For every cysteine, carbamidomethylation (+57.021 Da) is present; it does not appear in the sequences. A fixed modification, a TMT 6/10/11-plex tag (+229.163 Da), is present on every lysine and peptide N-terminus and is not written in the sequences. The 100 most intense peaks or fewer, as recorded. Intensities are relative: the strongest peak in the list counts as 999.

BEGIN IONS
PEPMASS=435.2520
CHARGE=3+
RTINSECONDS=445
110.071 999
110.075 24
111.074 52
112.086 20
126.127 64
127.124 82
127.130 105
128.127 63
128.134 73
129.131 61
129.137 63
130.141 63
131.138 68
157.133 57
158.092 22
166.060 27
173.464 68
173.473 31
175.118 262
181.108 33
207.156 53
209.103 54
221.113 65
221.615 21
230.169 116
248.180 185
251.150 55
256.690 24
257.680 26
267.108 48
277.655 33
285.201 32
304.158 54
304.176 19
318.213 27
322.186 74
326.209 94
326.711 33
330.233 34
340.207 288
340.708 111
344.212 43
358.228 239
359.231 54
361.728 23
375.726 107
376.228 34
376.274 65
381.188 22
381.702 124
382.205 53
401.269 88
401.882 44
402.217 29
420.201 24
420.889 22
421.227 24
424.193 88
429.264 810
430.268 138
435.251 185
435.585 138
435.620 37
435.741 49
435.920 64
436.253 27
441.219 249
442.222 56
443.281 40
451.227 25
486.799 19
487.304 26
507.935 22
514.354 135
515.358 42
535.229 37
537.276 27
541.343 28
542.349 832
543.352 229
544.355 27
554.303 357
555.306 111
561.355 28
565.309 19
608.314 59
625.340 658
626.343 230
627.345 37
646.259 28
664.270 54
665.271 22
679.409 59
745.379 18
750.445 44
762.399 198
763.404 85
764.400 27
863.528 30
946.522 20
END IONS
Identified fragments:
| m/z | ion |
|---|---|
| 175.118 | y1 +R |
| 304.158 | y2 +E |
| 441.219 | y3 +H |
| 221.113 | y3++ |
| 554.303 | y4 +L |
| 277.655 | y4++ |
| 625.340 | y5 +A |
| 762.399 | y6 +H |
| 381.702 | y6++ |
| 946.522 | y8 +AI |
| 358.228 | b1 +Q |
| 429.264 | b2 +A |
| 542.349 | b3 +I |
| 679.409 | b4 +H |
| 340.207 | b4++ |
| 750.445 | b5 +A |
| 375.726 | b5++ |
| 863.528 | b6 +L |
| 158.092 | y1-NH3 |
| 424.193 | y3-NH3 |
| 537.276 | y4-NH3 |
| 608.314 | y5-NH3 |
| 745.379 | y6-NH3 |
| 330.233 | a1 |
| 401.269 | a2 |
| 514.354 | a3 |
| 435.251 | precursor+++ |
| 181.108 | internal HA-CO |
| 209.103 | internal HA |
| 251.150 | internal IH |
| 267.108 | internal HE |
| 322.186 | internal AIH |
| 451.227 | internal ALHE |
| 110.071 | imm. H |
| 112.086 | imm. R-NH3 |
| 230.169 | cleaved tag |
| 126.127 | reporter ion |
| 127.124 | reporter ion |
| 127.130 | reporter ion |
| 128.127 | reporter ion |
| 128.134 | reporter ion |
| 129.131 | reporter ion |
| 129.137 | reporter ion |
| 130.141 | reporter ion |
| 131.138 | reporter ion |
| 111.074 | imm. H 13C |
| 221.615 | y3++ 13C |
| 340.708 | b4++ 13C |
| 359.231 | b1 13C |
| 376.228 | b5++ 13C |
| 382.205 | y6++ 13C |
| 430.268 | b2 13C |
| 435.585 | precursor+++ 13C |
| 435.920 | precursor+++ 13C2 |
| 436.253 | precursor+++ 13C3 |
| 442.222 | y3 13C |
| 515.358 | a3 13C |
| 543.352 | b3 13C |
| 544.355 | b3 13C2 |
| 555.306 | y4 13C |
| 626.343 | y5 13C |
| 627.345 | y5 13C2 |
| 763.404 | y6 13C |
| 764.400 | y6 13C2 |
Putative IDs:
- QAIHALHER (99%)
Formula: C54[13C]4H95N18[15N]O15
Monoisotopic mass: 1302.7360 Da
Error: -1.4 ppm
Neutral mass: 1302.734 Da

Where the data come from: Sample source (organism): Thermochaetoides thermophila. Recorded for this sample: strain: CGMCC 3.17990; material: mycelium; medium: CCM medium; time: 3 days growth; temperature: 30, 50 and 55 °C mixed in one TMT set; fraction: 4. Digest: trypsin. Instrument: Q Exactive Plus (fragmentation by HCD).